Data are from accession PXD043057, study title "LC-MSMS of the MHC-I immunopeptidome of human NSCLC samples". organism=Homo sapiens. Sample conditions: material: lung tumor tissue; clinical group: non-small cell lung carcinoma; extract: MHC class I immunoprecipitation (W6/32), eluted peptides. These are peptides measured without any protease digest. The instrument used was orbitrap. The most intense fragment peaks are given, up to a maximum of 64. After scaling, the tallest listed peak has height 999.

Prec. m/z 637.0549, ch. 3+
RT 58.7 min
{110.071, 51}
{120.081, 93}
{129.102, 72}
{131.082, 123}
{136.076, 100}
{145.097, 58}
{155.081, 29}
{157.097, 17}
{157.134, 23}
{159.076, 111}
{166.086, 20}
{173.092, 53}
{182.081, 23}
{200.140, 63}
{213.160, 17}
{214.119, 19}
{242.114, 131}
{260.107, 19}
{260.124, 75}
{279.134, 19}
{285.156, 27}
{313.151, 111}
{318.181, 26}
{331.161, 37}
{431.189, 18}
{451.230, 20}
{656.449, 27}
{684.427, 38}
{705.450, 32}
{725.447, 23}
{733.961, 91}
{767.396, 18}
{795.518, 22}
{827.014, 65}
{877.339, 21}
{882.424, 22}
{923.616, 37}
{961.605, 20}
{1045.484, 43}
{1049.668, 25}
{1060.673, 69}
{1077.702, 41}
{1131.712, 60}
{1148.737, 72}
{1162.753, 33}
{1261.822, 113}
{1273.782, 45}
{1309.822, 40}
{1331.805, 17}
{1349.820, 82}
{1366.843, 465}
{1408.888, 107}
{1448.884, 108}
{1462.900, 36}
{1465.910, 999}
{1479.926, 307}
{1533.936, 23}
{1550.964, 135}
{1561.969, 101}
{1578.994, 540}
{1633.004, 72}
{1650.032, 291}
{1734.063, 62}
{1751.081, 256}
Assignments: 656.45 y6, 1077.70 y9 +HKR, 1148.74 y10 +A, 1261.82 y11 +L, 1408.89 y12 +F, 1465.91 y13 +G, 1578.99 y14 +L, 1650.03 y15 +A, 1751.08 y16 +T, 159.08 b2 +SA, 260.12 b3 +T, 331.16 b4 +A, 795.52 y7-NH3, 923.62 y8-NH3, 1060.67 y9-NH3, 1131.71 y10-NH3, 1448.88 y13-NH3, 1561.97 y14-NH3, 1633.00 y15-NH3, 1734.06 y16-NH3, 242.11 b3-H2O, 313.15 b4-H2O, 131.08 a2, 145.10 int(AT-CO), 155.08 int(AT-H2O), 173.09 int(AT), 213.16 int(LV), 318.18 int(LGF), 110.07 Imm-H, 120.08 Imm-F
First choice: SATALGFLAHKRGLLVRV [99%]
Theoretical neutral mass: 1908.1421 Da
Mass error: +0.4 ppm
Share of listed intensity explained: 66%
Bonds covered: 9 of 17
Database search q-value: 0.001
From protein: Amine oxidase [flavin-containing] B (MAOB, P27338)
Protein's organism: Homo sapiens
Observed mass: 1908.143 Da